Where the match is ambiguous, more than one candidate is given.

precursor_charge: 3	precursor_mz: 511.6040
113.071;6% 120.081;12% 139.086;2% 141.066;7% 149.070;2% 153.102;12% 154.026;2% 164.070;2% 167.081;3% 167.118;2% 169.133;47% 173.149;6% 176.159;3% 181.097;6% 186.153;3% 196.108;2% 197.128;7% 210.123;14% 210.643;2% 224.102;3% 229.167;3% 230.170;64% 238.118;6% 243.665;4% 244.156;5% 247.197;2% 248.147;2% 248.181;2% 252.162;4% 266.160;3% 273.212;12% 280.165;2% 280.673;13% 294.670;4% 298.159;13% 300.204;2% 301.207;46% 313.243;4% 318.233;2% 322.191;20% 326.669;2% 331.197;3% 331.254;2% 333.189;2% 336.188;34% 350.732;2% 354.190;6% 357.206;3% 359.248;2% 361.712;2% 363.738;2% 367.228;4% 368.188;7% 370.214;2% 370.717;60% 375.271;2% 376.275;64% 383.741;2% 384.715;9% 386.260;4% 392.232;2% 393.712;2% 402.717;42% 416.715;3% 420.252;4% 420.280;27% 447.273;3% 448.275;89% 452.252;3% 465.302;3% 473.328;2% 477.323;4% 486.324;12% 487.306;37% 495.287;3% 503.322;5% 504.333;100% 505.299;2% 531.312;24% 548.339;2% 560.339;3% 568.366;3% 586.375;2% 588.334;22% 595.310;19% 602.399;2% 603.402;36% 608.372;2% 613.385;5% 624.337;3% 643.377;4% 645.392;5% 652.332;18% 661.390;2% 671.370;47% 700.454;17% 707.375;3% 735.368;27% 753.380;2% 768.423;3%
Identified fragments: y1 +K[+229.1629] 376.275 | y2 +Q 504.333 | y3 +V 603.402 | y4 +P 700.454 | y4^2 350.732 | b1 +[+229.1629]-A 301.207 | b2 +F 448.275 | b3 +M[+15.9949] 595.310 | b4 +G 652.332 | y1-NH3 359.248 | y2-H2O 486.324 | y2-NH3 487.306 | y2-NH3^2 244.156 | y3-NH3 586.375 | b3-CH4SO 531.312 | b4-CH4SO 588.334 | b5-H3PO4 735.368 | a1 273.212 | a2 420.280 | a4 624.337 | internal-PV-CO 169.133 | internal-PV 197.128 | immonium F 120.081 | intact tag 230.170
Shortlist:
* [+229.1629]-AFM[+15.9949]GT[+79.9663]PVQK[+229.1629], 0.99
Formula: C60[13C]8H112N13[15N]2O20PS | Calculated monoisotopic mass: 1531.7875 Da | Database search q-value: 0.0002 | Measured neutral mass: 1531.790 Da | Order not fixed by the main ion series: none

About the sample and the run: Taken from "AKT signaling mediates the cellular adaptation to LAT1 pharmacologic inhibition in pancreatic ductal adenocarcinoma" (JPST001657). The biological source of the sample is Homo sapiens. Protease used: trypsin. Acquired on Q Exactive.